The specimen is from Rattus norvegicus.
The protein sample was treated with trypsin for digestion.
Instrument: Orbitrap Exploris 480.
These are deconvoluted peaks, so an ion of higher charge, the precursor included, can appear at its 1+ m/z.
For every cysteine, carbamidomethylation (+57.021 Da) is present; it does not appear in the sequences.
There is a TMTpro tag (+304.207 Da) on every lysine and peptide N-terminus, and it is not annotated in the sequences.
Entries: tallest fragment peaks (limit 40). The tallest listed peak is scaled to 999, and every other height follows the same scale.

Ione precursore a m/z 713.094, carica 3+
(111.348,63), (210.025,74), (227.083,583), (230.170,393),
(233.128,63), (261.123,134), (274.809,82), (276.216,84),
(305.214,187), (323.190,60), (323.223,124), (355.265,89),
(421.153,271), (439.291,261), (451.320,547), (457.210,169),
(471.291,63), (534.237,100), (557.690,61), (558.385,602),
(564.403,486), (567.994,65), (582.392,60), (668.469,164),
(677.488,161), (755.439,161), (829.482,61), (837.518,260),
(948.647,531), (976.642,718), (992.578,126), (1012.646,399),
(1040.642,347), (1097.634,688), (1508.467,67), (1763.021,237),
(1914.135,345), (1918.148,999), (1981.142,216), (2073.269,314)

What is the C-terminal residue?
Lysine (K)

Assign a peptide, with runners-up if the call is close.
KM[Oxidation]GVPYCIIK - near certain, 99%

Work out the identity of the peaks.
305.21 [whole tag]; 421.15 [internal PYC]; 451.32 [y1]; 471.29 [b3++]; 534.24 [internal PYCI]; 564.40 [y2]; 677.49 [y3]; 837.52 [y4]; 976.64 [b4-CH4SO]; 1012.65 [a4]; 1040.64 [b4]; 1097.63 [y6]

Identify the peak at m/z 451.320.
It is y1 at m/z 451.320: the last residue (K), charge 1+.